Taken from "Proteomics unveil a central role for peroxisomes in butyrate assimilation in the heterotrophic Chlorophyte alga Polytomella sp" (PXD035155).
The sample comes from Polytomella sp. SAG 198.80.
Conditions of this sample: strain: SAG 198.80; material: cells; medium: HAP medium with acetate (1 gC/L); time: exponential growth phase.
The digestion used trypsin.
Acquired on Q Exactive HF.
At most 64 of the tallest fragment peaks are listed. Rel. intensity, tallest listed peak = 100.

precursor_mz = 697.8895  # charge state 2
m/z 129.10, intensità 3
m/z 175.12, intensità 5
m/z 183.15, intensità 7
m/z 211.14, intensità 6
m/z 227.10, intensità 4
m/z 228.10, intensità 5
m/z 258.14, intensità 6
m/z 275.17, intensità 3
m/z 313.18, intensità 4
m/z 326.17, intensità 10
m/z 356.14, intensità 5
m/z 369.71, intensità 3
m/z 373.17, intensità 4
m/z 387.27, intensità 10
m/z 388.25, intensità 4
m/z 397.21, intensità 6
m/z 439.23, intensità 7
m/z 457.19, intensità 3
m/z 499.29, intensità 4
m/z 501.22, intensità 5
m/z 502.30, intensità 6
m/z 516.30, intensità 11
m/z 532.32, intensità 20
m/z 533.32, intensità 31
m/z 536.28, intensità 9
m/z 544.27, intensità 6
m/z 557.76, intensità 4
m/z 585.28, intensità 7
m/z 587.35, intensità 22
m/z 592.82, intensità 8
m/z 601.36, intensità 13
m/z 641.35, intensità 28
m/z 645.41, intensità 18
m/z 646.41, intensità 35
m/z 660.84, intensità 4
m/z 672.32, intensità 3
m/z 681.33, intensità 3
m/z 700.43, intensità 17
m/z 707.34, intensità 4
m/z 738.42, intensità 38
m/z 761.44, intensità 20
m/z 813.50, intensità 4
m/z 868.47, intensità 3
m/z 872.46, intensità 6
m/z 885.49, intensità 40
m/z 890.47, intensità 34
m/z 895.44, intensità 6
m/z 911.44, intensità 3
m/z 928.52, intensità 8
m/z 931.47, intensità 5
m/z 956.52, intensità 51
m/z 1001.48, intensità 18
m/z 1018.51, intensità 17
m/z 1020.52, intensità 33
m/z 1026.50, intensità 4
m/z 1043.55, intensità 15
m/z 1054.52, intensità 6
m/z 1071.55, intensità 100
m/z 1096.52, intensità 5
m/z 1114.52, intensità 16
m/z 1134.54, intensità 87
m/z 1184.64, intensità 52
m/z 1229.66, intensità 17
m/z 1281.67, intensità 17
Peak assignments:
175.12	y1 +R
387.27	y3 +LV
502.30	y4 +D
601.36	y5 +V
738.42	y6 +H
369.71	y6²⁺
885.49	y7 +F
956.52	y8 +A
1071.55	y9 +D
536.28	y9²⁺
1184.64	y10 +I
592.82	y10²⁺
1281.67	y11 +P
641.35	y11²⁺
211.14	b2 +LP
868.47	y7-NH3
1054.52	y9-NH3
183.15	a2
326.17	int PID
397.21	int PIDA
681.33	int PIDAFH
Rank 1: LPIDAFHVDLVR 0.99
Mods: none
Theoretical neutral mass: 1393.7718 Da
Mass error: -5.3 ppm
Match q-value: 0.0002
Residues whose order the peaks leave open: L10-V11